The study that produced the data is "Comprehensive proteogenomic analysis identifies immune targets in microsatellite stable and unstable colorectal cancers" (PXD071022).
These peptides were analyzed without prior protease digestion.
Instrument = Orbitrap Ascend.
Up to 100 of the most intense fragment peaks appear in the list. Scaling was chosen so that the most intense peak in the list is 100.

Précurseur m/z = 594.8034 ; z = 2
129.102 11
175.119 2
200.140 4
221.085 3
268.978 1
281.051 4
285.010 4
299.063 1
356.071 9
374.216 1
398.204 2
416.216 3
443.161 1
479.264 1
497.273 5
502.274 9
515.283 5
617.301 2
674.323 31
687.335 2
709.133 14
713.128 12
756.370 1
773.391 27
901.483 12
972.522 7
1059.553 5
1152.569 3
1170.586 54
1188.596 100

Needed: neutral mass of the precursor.
Computed: 1187.592 Da. Method: (m/z − 1.00728) × 2.

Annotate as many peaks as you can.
{"175.119": "y(1)+", "374.216": "y(3)+", "398.204": "b(4)-H2O+", "416.216": "b(4)+", "497.273": "b(5)-H2O+", "502.274": "y(4)+", "515.283": "b(5)+", "617.301": "y(5)+", "674.323": "y(6)+", "687.335": "b(7)+", "756.370": "y(7)-NH3+", "773.391": "y(7)+", "901.483": "y(8)+", "972.522": "y(9)+", "1059.553": "y(10)+", "1188.596": "prec+"}

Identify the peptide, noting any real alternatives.
ESAKVGDQAQR, probability 0.99

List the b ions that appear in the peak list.
b4, b5 and b7.